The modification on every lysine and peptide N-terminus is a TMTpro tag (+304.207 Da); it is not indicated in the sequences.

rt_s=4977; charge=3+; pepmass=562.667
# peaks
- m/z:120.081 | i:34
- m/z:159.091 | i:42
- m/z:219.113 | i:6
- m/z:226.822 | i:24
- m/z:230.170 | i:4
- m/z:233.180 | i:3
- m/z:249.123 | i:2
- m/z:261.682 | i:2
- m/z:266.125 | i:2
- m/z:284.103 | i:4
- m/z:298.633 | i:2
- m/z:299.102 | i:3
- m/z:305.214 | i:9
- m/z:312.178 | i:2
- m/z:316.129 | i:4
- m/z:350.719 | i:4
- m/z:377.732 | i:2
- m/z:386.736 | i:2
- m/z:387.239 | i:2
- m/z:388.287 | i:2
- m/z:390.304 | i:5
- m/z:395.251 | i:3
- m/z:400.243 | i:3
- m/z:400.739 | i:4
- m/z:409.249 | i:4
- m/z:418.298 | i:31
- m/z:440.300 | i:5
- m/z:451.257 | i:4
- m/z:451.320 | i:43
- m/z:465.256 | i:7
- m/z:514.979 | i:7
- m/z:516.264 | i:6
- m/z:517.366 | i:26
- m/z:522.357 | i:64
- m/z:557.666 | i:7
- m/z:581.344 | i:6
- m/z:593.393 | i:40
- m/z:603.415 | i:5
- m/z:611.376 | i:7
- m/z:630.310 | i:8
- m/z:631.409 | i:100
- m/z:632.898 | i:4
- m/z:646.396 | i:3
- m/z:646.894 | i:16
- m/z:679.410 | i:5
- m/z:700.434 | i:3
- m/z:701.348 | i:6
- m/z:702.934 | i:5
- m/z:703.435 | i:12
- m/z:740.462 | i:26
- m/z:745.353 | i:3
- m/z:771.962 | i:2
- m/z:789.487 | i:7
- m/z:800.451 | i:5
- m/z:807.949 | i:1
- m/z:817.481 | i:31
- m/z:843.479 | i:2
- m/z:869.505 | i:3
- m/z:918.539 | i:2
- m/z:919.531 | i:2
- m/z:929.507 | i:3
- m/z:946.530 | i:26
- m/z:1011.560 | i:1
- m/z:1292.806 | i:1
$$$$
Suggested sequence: LVNWEFAAK [0.99]
Modifications: only the fixed ones
Formula: C68[13C]14H126N14[15N]4O19
Intensity explained: 71%
Bond coverage: 8 of 8
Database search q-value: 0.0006
From protein: Superoxide dismutase (B9G79_07175, A0A1Z3N7C8)
Position in protein: 181-189
Taxon: Bdellovibrio bacteriovorus
Neutral mass: 1684.979 Da
Identified fragments:
| m/z | ion |
|---|---|
| 451.320 | y1 |
| 522.357 | y2 |
| 261.682 | y2^2 |
| 593.393 | y3 |
| 740.462 | y4 |
| 869.505 | y5 |
| 418.298 | b1 |
| 517.366 | b2 |
| 631.409 | b3 |
| 817.481 | b4 |
| 946.530 | b5 |
| 929.507 | b5-NH3 |
| 390.304 | a1 |
| 603.415 | a3 |
| 918.539 | a5 |
| 219.113 | internal FA |
| 316.129 | internal WE |
| 120.081 | immonium F |
| 159.091 | immonium W |
| 305.214 | tag ion |

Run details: Species: Bdellovibrio bacteriovorus HD100. The sample: strain: HD100 and K-12 MG1655; material: cell pellet; genotype: wild type; medium: Ca/HEPES buffer. The proteins had been digested by trypsin. Instrument for these spectra: Orbitrap Fusion Lumos.